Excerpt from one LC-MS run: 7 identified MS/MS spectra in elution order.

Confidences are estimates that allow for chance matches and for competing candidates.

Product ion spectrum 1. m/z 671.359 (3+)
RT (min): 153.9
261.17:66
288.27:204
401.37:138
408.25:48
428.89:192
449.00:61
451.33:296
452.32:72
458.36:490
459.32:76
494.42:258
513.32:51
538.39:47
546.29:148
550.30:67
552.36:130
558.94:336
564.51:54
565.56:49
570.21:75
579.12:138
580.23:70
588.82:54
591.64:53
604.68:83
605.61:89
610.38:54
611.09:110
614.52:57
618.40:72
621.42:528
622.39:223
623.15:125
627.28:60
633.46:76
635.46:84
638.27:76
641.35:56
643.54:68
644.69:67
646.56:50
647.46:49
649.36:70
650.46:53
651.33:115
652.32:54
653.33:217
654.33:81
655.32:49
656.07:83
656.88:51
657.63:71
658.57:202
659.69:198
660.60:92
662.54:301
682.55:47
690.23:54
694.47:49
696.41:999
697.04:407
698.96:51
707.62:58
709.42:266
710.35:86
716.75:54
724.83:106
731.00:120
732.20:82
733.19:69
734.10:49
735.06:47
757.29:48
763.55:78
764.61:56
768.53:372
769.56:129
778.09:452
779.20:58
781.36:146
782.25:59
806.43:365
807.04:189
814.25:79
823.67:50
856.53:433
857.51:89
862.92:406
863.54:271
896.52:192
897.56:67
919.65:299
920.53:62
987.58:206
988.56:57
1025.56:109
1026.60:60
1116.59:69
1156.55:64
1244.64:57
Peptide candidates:
1) [TMTpro]-LQYFMEQFYGIIR: 0.99
Calculated mass: 2011.0562 Da
Bond coverage: 11 of 12
Source protein: DNA-dependent protein kinase catalytic subunit (PRKDC, P78527)
Location: 338-350
Order not fixed by the main ion series: L1-Q2
Interpreted peaks:
288.27,y2 +IR
401.37,y3 +I
458.36,y4 +G
621.42,y5 +Y
768.53,y6 +F
896.52,y7 +Q
1025.56,y8 +E
513.32,y8²⁺
1156.55,y9 +M
579.12,y9²⁺
546.29,b2 +[TMTpro]-LQ
709.42,b3 +Y
856.53,b4 +F
428.89,b4²⁺
987.58,b5 +M
494.42,b5²⁺
1116.59,b6 +E
558.94,b6²⁺
1244.64,b7 +Q
696.41,b8²⁺ +F
778.09,b9²⁺ +Y
806.43,b10²⁺ +G
862.92,b11²⁺ +I
919.65,b12²⁺ +I
459.32,y4 M+1
622.39,y5 M+1
710.35,b3 M+1
769.56,y6 M+1
857.51,b4 M+1
897.56,y7 M+1
988.56,b5 M+1
1026.60,y8 M+1

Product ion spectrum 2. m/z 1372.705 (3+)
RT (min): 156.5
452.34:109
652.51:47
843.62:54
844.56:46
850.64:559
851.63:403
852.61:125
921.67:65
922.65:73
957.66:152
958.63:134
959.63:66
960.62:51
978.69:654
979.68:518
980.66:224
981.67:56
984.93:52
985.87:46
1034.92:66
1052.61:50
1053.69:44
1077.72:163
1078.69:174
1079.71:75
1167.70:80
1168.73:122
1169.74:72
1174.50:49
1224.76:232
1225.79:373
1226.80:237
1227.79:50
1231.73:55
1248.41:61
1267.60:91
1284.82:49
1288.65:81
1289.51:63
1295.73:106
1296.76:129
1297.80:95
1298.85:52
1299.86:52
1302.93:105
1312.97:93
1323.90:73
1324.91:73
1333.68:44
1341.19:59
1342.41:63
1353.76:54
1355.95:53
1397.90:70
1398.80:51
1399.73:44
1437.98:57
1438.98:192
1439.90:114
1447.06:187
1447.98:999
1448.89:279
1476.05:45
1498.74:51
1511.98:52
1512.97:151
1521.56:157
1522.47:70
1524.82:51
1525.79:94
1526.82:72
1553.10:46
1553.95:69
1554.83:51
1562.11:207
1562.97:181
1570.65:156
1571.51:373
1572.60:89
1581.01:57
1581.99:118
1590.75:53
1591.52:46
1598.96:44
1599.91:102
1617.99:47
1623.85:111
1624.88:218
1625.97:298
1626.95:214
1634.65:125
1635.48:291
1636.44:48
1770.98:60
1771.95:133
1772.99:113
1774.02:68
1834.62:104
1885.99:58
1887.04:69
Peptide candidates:
1) [TMTpro]-FPFFNPIQTQVFNTVYNSDDNVFVGAPTGSGK[TMTpro]: 0.99
Calculated mass: 4115.0926 Da
Bond coverage: 15 of 31
Source protein: U5 small nuclear ribonucleoprotein 200 kDa helicase (SNRNP200, O75643)
Location: 1325-1356
Order not fixed by the main ion series: P2-F4, P6-I7, T9-Q10, N13-N21, P27-T28, G29-K32
Interpreted peaks:
652.51,y4
850.64,y6 +PT
921.67,y7 +A
978.69,y8 +G
1077.72,y9 +V
1224.76,y10 +F
1323.90,y11 +V
1296.76,y22²⁺
452.34,b1 +[TMTpro]-F
843.62,b4 +PFF
957.66,b5 +N
1167.70,b7 +PI
1295.73,b8 +Q
1524.82,b10 +TQ
1623.85,b11 +V
1770.98,b12 +F
1447.06,b22²⁺
1571.51,y27-H2O²⁺
1624.88,b26-H2O²⁺
979.68,y8 M+1
1324.91,y11 M+1

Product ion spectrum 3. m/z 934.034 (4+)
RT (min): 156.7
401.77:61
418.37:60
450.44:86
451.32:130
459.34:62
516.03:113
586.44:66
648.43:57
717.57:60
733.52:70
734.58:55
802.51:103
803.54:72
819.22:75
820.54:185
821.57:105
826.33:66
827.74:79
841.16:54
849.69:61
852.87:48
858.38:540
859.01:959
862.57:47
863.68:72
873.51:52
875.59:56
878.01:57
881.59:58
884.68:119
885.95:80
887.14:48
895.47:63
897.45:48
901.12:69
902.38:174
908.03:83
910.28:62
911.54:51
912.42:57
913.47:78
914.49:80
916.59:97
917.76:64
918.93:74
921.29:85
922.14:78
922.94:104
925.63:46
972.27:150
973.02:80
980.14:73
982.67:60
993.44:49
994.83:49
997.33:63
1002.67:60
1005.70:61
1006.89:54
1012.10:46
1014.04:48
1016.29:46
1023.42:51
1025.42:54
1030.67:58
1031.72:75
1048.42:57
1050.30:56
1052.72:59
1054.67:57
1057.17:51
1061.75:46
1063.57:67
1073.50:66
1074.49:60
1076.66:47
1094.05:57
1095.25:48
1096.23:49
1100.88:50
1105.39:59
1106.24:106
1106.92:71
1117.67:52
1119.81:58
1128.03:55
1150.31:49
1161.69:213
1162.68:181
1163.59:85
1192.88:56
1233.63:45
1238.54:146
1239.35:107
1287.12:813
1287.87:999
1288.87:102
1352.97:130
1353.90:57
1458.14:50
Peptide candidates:
1) [TMTpro]-LPAFSPLMPPAVISQMLLLDNPHK[TMTpro]EPIR: 0.90
Calculated mass: 3732.1120 Da
Bond coverage: 7 of 27
Source protein: ADP-ribosylation factor-binding protein GGA2 (GGA2, Q9UJY4)
Location: 554-581
Order not fixed by the main ion series: P2-A3, P6-L7, P10-R28
Interpreted peaks:
1238.54,y19²⁺
1287.12,y20²⁺ +P
858.38,y20³⁺
972.27,y23³⁺ +PLM
418.37,b1 +[TMTpro]-L
586.44,b3 +PA
733.52,b4 +F
820.54,b5 +S
1030.67,b7 +PL
516.03,b7²⁺
1161.69,b8 +M
802.51,b5-H2O
1106.24,b18²⁺ or y27³⁺
821.57,b5 M+1

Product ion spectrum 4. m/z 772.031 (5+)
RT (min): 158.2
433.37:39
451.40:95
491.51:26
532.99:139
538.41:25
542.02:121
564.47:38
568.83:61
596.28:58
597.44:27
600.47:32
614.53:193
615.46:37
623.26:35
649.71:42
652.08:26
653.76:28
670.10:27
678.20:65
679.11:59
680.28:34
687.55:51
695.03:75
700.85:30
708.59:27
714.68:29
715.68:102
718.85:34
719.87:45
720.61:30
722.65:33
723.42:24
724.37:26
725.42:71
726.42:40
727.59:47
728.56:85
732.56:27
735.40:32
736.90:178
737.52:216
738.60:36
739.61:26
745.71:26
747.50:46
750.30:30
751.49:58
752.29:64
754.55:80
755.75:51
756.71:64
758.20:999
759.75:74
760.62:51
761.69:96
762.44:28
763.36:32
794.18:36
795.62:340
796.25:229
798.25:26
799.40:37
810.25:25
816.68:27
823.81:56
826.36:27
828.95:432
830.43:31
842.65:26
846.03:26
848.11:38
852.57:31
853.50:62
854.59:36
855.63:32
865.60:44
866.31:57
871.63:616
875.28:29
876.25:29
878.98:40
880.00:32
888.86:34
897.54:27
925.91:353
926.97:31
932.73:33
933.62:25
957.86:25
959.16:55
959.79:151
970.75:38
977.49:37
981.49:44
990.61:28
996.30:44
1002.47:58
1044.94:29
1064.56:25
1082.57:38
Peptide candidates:
1) [TMTpro]-QYEQQTYQVIPEVIK[TMTpro]NFIQYFHK[TMTpro]: 0.99
Calculated mass: 3855.1181 Da
Bond coverage: 10 of 22
Source protein: Eukaryotic translation initiation factor 3 subunit L (EIF3L, Q9Y262)
Location: 39-61
Order not fixed by the main ion series: Q1-E3, P11-Y20, F21-H22
Interpreted peaks:
451.40,y1 +K[TMTpro]
735.40,y3 +FH
758.20,y13³⁺
795.62,y14³⁺ +I
828.95,y15³⁺ +V
871.63,y16³⁺ +Q
925.91,y17³⁺ +Y
725.42,b3 +[TMTpro]-QYE
853.50,b4 +Q
981.49,b5 +Q
1082.57,b6 +T
542.02,b6²⁺
736.90,b9²⁺ +YQV
726.42,b3 M+1
854.59,b4 M+1

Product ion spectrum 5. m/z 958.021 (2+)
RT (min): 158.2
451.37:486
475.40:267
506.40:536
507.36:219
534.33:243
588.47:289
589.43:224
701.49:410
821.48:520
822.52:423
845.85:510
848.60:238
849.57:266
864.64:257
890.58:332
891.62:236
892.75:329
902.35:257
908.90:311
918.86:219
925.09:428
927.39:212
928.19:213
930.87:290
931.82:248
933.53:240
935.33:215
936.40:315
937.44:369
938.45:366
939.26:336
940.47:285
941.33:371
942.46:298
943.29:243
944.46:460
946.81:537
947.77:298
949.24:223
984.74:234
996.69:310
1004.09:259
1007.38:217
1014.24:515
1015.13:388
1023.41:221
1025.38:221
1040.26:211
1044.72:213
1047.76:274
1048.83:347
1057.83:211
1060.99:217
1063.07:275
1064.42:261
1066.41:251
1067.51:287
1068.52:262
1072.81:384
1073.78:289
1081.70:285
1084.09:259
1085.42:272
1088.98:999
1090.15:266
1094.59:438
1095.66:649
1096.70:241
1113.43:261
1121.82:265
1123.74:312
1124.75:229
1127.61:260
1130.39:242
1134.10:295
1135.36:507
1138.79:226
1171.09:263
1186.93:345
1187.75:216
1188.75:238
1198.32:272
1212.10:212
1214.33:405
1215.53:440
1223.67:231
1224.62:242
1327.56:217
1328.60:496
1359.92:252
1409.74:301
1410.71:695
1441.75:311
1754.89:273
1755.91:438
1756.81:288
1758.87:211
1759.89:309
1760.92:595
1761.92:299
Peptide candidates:
1) [TMTpro]-GLLLFMDEADAFLR: 0.90
Calculated mass: 1914.0246 Da
Bond coverage: 8 of 13
Source protein: ATPase family AAA domain-containing protein 3B (ATAD3B, Q5T9A4)
Location: 405-418
Order not fixed by the main ion series: G1-L2, A9-D10, A11-R14
Interpreted peaks:
506.40,y4
821.48,y7 +EAD
936.40,y8 +D
1067.51,y9 +M
534.33,y9²⁺
1214.33,y10 +F
1327.56,y11 +L
475.40,b2 +[TMTpro]-GL
588.47,b3 +L
701.49,b4 +L
848.60,b5 +F
1094.59,b7 +MD
1223.67,b8 +E
1409.74,b10 +AD
949.24,p-H2O²⁺
507.36,y4 M+1

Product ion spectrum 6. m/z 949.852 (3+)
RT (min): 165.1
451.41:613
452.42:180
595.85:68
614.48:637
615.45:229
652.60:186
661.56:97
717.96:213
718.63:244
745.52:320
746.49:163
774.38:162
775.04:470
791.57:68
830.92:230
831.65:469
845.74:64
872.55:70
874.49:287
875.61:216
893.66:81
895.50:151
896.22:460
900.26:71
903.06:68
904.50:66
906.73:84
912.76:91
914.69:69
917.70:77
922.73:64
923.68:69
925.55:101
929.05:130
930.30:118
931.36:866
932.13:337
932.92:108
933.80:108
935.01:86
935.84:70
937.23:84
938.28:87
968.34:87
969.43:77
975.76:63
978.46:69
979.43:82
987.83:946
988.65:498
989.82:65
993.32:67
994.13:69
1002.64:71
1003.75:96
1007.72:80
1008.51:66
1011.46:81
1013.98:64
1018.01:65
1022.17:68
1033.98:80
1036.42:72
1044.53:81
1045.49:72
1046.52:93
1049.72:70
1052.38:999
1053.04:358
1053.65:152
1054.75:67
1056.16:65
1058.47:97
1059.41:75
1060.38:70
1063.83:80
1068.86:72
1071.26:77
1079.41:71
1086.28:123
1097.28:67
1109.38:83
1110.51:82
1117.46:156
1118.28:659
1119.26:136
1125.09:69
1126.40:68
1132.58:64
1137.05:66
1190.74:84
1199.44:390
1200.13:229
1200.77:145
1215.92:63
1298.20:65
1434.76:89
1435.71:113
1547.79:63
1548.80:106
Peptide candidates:
1) [TMTpro]-EWTEQETLLLLEALEMYK[TMTpro]: 0.99
Calculated mass: 2846.5273 Da
Bond coverage: 10 of 17
Order not fixed by the main ion series: E1-L8
Interpreted peaks:
451.41,y1 +K[TMTpro]
614.48,y2 +Y
745.52,y3 +M
874.49,y4 +E
661.56,b8²⁺
1434.76,b9 +L
717.96,b9²⁺
1547.79,b10 +L
774.38,b10²⁺
830.92,b11²⁺ +L
895.50,b12²⁺ +E
931.36,b13²⁺ +A
987.83,b14²⁺ +L
1052.38,b15²⁺ +E
1199.44,b17²⁺ +MY
452.42,y1 M+1
615.45,y2 M+1
746.49,y3 M+1

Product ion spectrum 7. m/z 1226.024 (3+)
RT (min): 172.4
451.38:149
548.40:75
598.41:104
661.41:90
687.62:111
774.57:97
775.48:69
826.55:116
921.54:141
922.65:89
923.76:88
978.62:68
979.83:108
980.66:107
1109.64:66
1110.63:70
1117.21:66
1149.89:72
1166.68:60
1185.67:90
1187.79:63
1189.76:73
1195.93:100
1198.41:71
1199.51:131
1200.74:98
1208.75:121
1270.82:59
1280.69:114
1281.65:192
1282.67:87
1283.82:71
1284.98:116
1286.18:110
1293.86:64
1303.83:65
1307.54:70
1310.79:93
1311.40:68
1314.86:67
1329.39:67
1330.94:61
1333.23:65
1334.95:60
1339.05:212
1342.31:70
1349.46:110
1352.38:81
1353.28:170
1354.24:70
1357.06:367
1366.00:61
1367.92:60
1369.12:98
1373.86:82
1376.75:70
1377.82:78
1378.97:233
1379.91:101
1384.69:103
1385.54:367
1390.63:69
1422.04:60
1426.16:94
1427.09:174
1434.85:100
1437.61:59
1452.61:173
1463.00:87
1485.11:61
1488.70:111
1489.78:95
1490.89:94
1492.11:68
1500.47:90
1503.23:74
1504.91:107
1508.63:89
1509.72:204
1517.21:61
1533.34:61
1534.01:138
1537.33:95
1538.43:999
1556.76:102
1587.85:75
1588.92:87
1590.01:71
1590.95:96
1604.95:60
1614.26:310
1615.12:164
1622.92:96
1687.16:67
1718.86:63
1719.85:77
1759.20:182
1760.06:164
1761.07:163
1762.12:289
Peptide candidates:
1) [TMTpro]-ENILFGMGNPLLDISAVVDK[TMTpro]DFLDK[TMTpro]: 0.99
Calculated mass: 3675.0415 Da
Bond coverage: 14 of 24
Source protein: Adenosine kinase (ADK, P55263)
Location: 23-47
Order not fixed by the main ion series: E1-I3, L11-D13, I14-A16, V18-D19, K20-D21, F22-D24
Interpreted peaks:
451.38,y1 +K[TMTpro]
826.55,y4 +FLD
1373.86,y6 +K[TMTpro]D
687.62,y6²⁺
1587.85,y8 +VD
1687.16,y9 +V
979.83,y12²⁺ +ISA
1508.63,y22²⁺
661.41,b3 +[TMTpro]-ENI
774.57,b4 +L
921.54,b5 +F
978.62,b6 +G
1109.64,b7 +M
1166.68,b8 +G
1280.69,b9 +N
1377.82,b10 +P
1718.86,b13 +LLD
1426.16,b21²⁺
1189.76,y16-H2O²⁺
922.65,b5 M+1
1588.92,y8 M+1
1719.85,b13 M+1

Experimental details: Species sampled: Homo sapiens. Trypsin digestion with RapiGest, TMTpro 16plex labelling, C18 SPE, Accucore150 column 180 min gradient, Orbitrap Fusion Lumos, MS3 TMT with real-time search. Conditions of this sample: strain: HEK293T; material: cultured cells; extract: AHA-labelled newly synthesized proteins, streptavidin enrichment. The protease here was trypsin. MS2 spectra: CID, acquired on Orbitrap Fusion Lumos. The fragment scans are low resolution (about ±0.5 m/z).